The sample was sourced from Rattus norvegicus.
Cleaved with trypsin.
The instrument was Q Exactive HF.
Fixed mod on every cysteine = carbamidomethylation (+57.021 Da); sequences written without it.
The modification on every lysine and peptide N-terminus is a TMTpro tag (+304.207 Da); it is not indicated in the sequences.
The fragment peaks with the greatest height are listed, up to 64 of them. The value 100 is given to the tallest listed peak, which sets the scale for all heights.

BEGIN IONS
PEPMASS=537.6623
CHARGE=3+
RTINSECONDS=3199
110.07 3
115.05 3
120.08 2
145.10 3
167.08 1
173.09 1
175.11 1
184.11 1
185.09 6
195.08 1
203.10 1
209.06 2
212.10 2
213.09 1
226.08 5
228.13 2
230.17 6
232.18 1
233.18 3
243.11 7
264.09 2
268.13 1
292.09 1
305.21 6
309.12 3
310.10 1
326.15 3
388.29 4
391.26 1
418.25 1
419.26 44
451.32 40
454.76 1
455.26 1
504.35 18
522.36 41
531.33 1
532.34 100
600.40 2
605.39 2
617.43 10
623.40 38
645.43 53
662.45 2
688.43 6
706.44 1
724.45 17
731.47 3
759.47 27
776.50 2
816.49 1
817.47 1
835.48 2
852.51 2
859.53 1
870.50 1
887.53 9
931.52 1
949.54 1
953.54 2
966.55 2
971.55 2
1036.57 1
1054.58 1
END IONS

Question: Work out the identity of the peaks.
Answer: [(145.10, "int. TA-CO"), (173.09, "int. TA"), (175.11, "int. TT-CO"), (185.09, "int. TT-H2O"), (203.10, "int. TT"), (228.13, "int. IN"), (243.11, "int. NQ"), (305.21, "whole tag"), (391.26, "a1"), (419.26, "b1"), (451.32, "y1"), (504.35, "a2"), (522.36, "y2"), (532.34, "b2"), (605.39, "y3-H2O"), (617.43, "a3"), (623.40, "y3"), (645.43, "b3"), (706.44, "y4-H2O"), (724.45, "y4"), (731.47, "a4"), (759.47, "b4"), (835.48, "y5-NH3"), (852.51, "y5"), (859.53, "a5"), (870.50, "b5-NH3"), (887.53, "b5"), (949.54, "y6-NH3"), (966.55, "y6"), (971.55, "b6-NH3")]

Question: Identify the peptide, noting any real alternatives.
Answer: NLINQTTAK - 0.99

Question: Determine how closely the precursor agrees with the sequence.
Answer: A theoretical m/z of 537.6622 puts the error at +0.1 ppm.

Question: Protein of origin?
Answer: Brefeldin A-inhibited guanine nucleotide-exchange protein 1 (Arfgef1, D4A631), residues 187 to 195; number of other genes with the same peptide: 2.

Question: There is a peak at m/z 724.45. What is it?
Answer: m/z 724.45 corresponds to y4, i.e. the last 4 residues (TTAK), charge 1+.

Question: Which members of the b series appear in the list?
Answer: b1, b2, b3, b4 and b5.